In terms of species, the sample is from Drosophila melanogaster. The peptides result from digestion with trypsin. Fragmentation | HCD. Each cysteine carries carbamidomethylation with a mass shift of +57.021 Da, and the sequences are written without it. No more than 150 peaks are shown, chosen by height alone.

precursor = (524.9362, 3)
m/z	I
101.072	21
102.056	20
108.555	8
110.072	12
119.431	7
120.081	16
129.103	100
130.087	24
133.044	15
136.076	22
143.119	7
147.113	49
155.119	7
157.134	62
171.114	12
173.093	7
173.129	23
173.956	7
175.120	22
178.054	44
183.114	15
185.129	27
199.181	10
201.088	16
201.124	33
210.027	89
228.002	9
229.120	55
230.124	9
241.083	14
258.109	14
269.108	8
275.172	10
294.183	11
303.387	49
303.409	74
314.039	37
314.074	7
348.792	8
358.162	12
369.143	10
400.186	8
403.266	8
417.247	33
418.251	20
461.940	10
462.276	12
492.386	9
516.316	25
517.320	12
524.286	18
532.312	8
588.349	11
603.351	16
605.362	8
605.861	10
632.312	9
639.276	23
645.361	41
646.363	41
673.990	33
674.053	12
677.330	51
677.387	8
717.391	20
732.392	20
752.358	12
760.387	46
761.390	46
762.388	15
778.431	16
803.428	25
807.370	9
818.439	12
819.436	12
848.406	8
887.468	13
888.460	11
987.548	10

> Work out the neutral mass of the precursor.
(m/z − 1.00728) × 3 = 1571.787 Da.

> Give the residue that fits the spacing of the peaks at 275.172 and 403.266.
Gap: 128.094 | Match: lysine (K) | Residue mass: 128.095

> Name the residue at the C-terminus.
Lysine [K].

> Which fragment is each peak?
- 147.113: y1
- 275.172: y2
- 403.266: y3
- 532.312: y4
- 603.351: y5
- 732.392: y6
- 803.428: y7
- 987.548: y9
- 258.109: b2
- 129.103: y1-H2O
- 130.087: y1-NH3
- 241.083: b2-NH3
- 369.143: b3-NH3
- 639.276: b6-H2O
- 752.358: b7-H2O
- 101.072: a1
- 102.056: E immonium

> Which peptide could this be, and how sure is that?
QEQEAALAEAEKQK [0.99]

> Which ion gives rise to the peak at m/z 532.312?
m/z: 532.312 | Ion: y4 | Description: the last 4 residues (EKQK), charge 1+

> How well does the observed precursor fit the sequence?
The m/z should be 524.9336 in theory, so the error is +4.9 ppm.

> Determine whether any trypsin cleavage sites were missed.
1, located after K12.

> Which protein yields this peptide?
LP03547p (Srlp, Q9VG69), residues 333 to 346.